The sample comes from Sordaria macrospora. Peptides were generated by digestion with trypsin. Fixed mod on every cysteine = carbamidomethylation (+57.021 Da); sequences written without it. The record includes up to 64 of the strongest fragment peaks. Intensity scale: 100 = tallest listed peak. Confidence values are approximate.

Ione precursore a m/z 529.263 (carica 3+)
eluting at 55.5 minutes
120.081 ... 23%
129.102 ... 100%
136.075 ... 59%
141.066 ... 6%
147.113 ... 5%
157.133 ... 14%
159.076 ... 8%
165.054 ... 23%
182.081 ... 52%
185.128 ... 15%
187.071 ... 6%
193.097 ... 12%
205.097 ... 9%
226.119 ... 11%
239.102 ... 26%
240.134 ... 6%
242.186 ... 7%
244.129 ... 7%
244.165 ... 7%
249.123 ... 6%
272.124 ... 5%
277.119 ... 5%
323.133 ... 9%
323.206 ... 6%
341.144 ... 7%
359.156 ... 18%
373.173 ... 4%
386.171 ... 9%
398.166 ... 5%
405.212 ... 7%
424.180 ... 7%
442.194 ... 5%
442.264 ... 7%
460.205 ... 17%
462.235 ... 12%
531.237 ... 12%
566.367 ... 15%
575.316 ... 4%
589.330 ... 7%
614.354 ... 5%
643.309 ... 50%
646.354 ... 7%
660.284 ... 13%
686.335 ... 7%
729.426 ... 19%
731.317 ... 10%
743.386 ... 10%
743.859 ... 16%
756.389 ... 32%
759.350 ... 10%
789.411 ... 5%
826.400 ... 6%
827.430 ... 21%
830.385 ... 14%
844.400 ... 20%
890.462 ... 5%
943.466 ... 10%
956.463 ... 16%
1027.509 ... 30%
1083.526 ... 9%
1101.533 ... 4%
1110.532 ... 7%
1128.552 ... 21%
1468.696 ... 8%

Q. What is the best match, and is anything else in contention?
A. VN[Deamidated]DKTAEALKEFGY
Est. probability: 0.98

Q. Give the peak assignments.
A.
- 182.08: y1
- 239.10: y2
- 386.17: y3
- 643.31: y5
- 756.39: y6
- 827.43: y7
- 956.46: y8
- 1027.51: y9
- 1128.55: y10
- 686.34: y12^2+
- 743.86: y13^2+
- 759.35: b7
- 830.39: b8
- 943.47: b9
- 405.21: y7-H2O^2+
- 1110.53: y10-H2O
- 1468.70: y13-H2O
- 157.13: AL-CO internal
- 185.13: AL internal
- 205.10: FG internal
- 242.19: LK internal
- 244.13: DK internal
- 249.12: EF-CO internal
- 272.12: AEA internal
- 277.12: EF internal
- 359.16: N[Deamidated]DK internal
- 373.17: TAEA internal
- 442.26: EALK internal
- 460.21: N[Deamidated]DKT internal
- 462.24: KEFG internal
- 120.08: imm. F
- 136.08: imm. Y

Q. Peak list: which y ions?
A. y1, y2, y3, y5, y6, y7, y8, y9, y10, y12 and y13.

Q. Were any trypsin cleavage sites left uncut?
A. Missed cleavages: 2; C-terminal to K4 and K10.

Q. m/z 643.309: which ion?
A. m/z 643.309: y5, the last 5 residues (KEFGY), charge 1+.